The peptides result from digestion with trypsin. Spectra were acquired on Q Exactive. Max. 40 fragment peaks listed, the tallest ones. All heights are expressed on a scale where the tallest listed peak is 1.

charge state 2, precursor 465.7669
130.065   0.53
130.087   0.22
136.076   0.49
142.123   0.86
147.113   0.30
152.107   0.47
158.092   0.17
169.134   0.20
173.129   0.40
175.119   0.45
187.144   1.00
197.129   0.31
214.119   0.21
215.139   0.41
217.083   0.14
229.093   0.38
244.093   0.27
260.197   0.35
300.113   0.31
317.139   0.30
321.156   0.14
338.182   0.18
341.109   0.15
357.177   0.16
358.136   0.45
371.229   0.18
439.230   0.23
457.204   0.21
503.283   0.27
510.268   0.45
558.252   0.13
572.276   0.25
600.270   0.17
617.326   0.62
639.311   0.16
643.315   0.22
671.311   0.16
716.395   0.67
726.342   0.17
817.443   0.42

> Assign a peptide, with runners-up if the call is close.
LTVNNELK, 99%

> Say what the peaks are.
- 187.144: a2
- 716.395: y6
- 617.326: y5
- 358.136: internal NNE
- 817.443: y7
- 215.139: b2
- 260.197: y2
- 197.129: b2-H2O
- 147.113: y1
- 503.283: y4
- 130.087: y1-NH3
- 457.204: internal VNNE
- 371.229: y3-H2O
- 357.177: internal NEL
Likely interfering peptide: C(cam)RPWASEATYR [z=3] - y1 175.119, b2 317.139, y2 338.182, y3 439.230, y4 510.268, b4 600.270, y5 639.311, b5 671.311, y6 726.342